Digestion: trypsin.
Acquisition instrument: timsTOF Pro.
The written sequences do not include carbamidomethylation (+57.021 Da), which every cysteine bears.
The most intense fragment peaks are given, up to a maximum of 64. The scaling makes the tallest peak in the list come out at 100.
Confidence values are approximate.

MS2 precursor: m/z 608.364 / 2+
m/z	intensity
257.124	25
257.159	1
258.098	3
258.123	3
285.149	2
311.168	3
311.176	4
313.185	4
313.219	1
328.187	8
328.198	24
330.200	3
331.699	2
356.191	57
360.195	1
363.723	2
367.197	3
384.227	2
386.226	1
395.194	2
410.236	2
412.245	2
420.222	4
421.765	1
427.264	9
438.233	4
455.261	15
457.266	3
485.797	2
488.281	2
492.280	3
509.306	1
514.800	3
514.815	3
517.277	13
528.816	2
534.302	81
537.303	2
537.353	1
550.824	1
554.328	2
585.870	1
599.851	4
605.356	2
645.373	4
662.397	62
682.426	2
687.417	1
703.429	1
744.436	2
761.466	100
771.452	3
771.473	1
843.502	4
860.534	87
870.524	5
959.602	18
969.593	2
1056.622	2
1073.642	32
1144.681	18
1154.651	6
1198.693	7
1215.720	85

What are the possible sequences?
AANVVVKPYVR
Est. probability: 99%

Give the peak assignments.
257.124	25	b3
257.159	1	y2-NH3
258.098	3	none
258.123	3	none
285.149	2	none
311.168	3	none
311.176	4	none
313.185	4	internal NVV
313.219	1	none
328.187	8	none
328.198	24	a4
330.200	3	none
331.699	2	y5^2
356.191	57	b4
360.195	1	none
363.723	2	none
367.197	3	none
384.227	2	none
386.226	1	none
395.194	2	none
410.236	2	none
412.245	2	none
420.222	4	y3-NH3
421.765	1	none
427.264	9	a5
438.233	4	b5-NH3
455.261	15	b5
457.266	3	none
485.797	2	none
488.281	2	none
492.280	3	none
509.306	1	none
514.800	3	none
514.815	3	none
517.277	13	y4-NH3
528.816	2	y9-NH3^2
534.302	81	y4
537.303	2	b6-NH3
537.353	1	none
550.824	1	none
554.328	2	b6
585.870	1	none
599.851	4	prec-NH3^2
605.356	2	none
645.373	4	y5-NH3
662.397	62	y5
682.426	2	b7
687.417	1	none
703.429	1	none
744.436	2	y6-NH3
761.466	100	y6
771.452	3	none
771.473	1	none
843.502	4	y7-NH3
860.534	87	y7
870.524	5	none
959.602	18	y8
969.593	2	none
1056.622	2	y9-NH3
1073.642	32	y9
1144.681	18	y10
1154.651	6	none
1198.693	7	none
1215.720	85	prec

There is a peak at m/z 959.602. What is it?
Ion: y8. m/z: 959.602. Corresponds to the last 8 residues (VVVKPYVR), charge 1+.